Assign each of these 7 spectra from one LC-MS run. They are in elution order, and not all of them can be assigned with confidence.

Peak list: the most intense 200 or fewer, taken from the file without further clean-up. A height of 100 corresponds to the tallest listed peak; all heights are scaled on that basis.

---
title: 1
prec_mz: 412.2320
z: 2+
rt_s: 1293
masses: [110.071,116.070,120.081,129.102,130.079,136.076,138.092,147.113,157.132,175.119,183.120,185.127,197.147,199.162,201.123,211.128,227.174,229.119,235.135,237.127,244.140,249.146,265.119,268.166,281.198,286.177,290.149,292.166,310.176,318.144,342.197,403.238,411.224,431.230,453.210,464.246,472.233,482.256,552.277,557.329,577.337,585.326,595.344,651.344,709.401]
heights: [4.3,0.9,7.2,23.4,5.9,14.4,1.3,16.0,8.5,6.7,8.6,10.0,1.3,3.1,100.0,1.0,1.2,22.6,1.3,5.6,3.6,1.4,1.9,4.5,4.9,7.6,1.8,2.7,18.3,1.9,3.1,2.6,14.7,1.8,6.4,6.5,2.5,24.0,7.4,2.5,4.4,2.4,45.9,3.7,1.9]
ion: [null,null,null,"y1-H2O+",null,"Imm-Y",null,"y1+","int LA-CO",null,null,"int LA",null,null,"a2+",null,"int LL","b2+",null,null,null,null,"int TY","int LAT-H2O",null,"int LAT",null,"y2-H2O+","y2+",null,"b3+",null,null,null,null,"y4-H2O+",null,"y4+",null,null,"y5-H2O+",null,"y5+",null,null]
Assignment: DLLATYK [0.35]

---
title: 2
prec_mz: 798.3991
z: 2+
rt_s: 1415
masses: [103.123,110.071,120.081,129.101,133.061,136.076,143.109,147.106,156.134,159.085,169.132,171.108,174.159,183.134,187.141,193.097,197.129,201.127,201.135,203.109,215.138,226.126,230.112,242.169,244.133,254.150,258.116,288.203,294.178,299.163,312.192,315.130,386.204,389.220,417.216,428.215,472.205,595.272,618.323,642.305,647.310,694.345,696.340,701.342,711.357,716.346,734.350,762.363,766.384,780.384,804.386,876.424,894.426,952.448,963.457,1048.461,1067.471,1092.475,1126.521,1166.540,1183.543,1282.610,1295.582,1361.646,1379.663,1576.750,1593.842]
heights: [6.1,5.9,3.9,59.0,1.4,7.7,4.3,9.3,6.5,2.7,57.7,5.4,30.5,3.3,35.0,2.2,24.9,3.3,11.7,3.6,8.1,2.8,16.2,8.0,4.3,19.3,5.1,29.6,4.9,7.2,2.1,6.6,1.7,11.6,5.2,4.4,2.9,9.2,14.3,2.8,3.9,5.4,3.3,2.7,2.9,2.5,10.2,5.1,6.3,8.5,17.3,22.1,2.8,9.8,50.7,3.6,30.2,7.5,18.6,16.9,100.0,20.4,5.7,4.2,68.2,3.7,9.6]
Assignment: none found

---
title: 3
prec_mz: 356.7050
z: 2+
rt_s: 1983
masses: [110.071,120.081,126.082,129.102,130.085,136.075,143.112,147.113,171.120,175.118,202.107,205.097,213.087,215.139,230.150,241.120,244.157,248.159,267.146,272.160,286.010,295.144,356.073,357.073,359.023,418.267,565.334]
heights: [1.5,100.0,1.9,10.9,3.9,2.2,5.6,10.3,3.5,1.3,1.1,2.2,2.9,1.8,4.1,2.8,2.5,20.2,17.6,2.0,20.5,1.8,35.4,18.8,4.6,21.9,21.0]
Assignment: no peptide assigned

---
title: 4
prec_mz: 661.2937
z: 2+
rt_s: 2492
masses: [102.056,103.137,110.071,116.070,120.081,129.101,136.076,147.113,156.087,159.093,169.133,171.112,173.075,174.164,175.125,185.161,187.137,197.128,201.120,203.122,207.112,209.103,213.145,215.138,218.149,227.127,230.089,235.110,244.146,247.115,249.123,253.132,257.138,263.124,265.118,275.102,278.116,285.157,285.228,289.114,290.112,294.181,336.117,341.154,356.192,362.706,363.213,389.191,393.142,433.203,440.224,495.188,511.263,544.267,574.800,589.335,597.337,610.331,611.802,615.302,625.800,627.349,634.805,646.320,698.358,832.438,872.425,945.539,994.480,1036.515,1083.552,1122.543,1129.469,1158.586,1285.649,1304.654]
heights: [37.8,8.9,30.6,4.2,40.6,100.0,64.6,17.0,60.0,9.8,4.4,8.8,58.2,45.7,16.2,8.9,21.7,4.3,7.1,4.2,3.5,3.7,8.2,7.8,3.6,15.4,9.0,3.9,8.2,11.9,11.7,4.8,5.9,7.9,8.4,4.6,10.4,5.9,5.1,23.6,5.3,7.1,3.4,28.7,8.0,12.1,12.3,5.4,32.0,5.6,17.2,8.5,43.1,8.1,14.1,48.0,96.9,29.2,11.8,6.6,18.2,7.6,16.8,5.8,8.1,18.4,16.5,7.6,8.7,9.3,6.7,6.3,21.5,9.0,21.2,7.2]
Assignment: no confident match

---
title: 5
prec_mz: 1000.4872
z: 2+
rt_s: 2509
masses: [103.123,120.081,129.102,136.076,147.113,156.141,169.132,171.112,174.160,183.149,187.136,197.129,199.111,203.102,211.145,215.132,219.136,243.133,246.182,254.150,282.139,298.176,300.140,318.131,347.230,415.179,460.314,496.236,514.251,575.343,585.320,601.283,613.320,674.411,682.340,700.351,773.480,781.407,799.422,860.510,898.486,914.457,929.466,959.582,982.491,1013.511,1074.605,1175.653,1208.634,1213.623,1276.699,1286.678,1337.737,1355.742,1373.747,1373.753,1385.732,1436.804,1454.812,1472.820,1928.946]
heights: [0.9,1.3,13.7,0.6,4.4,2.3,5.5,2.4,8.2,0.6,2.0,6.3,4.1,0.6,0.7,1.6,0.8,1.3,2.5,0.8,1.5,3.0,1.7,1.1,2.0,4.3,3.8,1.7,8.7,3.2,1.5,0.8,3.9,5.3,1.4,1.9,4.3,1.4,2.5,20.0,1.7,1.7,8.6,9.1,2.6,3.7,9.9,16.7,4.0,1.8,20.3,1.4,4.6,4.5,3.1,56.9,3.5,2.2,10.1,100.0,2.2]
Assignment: unassigned

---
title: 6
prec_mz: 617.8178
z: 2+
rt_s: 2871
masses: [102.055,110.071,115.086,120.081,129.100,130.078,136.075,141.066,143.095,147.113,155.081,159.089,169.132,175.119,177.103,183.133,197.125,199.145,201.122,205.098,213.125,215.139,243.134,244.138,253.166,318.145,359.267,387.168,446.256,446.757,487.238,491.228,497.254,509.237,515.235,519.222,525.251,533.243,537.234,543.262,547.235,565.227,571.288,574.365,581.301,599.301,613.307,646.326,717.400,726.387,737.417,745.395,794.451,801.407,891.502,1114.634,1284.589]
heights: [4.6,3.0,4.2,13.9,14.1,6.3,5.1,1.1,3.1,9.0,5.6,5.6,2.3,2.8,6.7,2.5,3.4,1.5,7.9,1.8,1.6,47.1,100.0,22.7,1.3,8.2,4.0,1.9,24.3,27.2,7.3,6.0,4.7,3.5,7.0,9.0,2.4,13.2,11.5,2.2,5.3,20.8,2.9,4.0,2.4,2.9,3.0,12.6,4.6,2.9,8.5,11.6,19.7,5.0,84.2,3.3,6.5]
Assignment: none found

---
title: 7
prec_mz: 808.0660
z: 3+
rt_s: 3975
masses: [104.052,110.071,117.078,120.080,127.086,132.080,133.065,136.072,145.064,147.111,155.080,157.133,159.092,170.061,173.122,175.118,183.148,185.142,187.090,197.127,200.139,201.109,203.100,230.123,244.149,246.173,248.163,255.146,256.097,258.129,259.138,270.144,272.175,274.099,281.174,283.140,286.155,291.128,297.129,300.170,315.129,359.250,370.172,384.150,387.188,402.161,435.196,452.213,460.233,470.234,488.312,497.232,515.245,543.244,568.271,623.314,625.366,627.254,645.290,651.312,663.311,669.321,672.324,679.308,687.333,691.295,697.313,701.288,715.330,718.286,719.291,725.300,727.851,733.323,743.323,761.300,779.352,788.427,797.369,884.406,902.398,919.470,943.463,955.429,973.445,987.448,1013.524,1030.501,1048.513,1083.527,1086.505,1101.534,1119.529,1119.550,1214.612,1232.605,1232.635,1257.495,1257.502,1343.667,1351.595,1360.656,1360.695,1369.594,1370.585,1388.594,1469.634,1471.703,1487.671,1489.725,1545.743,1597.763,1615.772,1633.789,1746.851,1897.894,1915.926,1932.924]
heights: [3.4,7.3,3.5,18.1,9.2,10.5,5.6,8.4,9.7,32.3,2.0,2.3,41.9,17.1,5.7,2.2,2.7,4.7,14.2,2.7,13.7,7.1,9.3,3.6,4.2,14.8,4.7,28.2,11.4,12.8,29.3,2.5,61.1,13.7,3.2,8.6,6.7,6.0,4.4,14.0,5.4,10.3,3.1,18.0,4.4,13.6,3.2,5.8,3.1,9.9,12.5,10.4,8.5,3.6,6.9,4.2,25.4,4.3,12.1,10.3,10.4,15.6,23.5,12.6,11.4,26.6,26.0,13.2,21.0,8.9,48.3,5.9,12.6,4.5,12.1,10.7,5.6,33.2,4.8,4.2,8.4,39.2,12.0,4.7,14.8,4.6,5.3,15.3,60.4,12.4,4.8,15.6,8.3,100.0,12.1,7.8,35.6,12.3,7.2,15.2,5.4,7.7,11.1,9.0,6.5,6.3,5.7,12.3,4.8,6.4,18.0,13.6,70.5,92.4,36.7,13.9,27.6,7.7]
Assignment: unassigned

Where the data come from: Proteolysis: trypsin.